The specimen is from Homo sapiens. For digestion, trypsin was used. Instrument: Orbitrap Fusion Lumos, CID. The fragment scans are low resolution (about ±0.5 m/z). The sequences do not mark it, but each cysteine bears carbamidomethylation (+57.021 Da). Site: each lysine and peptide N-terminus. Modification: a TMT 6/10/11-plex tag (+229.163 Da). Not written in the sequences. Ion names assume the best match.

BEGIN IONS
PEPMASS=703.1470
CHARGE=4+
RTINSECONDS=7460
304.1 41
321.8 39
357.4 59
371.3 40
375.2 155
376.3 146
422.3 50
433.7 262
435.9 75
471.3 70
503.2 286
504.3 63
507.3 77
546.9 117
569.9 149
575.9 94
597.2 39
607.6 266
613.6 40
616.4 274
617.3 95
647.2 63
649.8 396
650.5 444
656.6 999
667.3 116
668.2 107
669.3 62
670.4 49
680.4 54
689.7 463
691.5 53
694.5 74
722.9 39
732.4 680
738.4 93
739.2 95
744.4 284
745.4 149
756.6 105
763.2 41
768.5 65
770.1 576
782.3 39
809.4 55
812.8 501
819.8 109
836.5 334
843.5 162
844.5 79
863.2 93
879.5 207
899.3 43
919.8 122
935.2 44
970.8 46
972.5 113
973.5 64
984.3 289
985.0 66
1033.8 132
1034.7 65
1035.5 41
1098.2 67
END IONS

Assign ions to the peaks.
304.1 [y2]; 321.8 [b4 2+]; 371.3 [b5 2+]; 375.2 [y3]; 422.3 [y7 2+]; 435.9 [b6 2+]; 471.3 [b7 2+]; 503.2 [y4]; 504.3 [y4 iso1]; 546.9 [b11 3+]; 575.9 [b12 3+]; 616.4 [y5]; 617.3 [y5 iso1]; 649.8 [b8 2+]; 656.6 [b14 3+]; 689.7 [b15 3+]; 732.4 [b16 3+]; 744.4 [y6]; 745.4 [y6 iso1]; 756.6 [y13 2+]; 763.2 [b10 2+]; 770.1 [b17 3+]; 812.8 [b18 3+]; 819.8 [b11 2+]; 836.5 [b19 3+]; 843.5 [y7]; 844.5 [y7 iso1]; 863.2 [b12 2+]; 879.5 [b20 3+]; 919.8 [b13 2+]; 935.2 [y14 2+]; 972.5 [y8]; 973.5 [y8 iso1]; 984.3 [b14 2+]; 1033.8 [b15 2+]

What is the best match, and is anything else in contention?
HFGAVEAKPELSLEVQLQAER - confident

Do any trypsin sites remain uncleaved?
Count: 0.

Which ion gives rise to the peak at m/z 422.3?
m/z 422.3: y7 2+, the last 7 residues (VQLQAER), charge 2+.

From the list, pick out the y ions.
y2, y3, y4, y5, y6, y7, y8, y13 and y14.